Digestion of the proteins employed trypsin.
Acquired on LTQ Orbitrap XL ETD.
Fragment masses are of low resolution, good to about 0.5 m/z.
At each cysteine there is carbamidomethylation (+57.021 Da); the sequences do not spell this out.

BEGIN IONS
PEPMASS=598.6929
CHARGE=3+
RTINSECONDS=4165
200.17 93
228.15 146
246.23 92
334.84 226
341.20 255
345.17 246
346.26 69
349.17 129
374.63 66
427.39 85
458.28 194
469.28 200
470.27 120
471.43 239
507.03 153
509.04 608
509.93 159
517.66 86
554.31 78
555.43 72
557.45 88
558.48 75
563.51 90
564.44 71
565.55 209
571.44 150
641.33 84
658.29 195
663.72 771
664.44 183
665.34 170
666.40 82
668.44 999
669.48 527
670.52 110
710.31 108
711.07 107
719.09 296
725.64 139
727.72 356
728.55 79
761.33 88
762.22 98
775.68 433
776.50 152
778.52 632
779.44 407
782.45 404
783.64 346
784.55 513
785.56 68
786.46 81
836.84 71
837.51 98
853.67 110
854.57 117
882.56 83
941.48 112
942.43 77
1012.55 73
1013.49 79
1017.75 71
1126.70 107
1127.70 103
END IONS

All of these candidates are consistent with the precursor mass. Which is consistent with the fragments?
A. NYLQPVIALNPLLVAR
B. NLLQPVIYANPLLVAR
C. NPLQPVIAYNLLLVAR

Answer: B
Matches (b and y ions) = 9 for A, 22 for B and 5 for C.

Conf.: firm
Fragment matches:
246.23,y2
345.17,y3
458.28,y4
571.44,y5
668.44,y6
334.84,y6(2+)
782.45,y7
427.39,y8(2+)
509.04,y9(2+)
565.55,y10(2+)
663.72,y12(2+)
727.72,y13(2+)
228.15,b2
341.20,b3
469.28,b4
778.52,b7
941.48,b8
471.43,b8(2+)
1012.55,b9
507.03,b9(2+)
1126.70,b10
725.64,b13(2+)
554.31,y5-NH3
200.17,a2
669.48,y6 iso1
779.44,b7 iso1
942.43,b8 iso1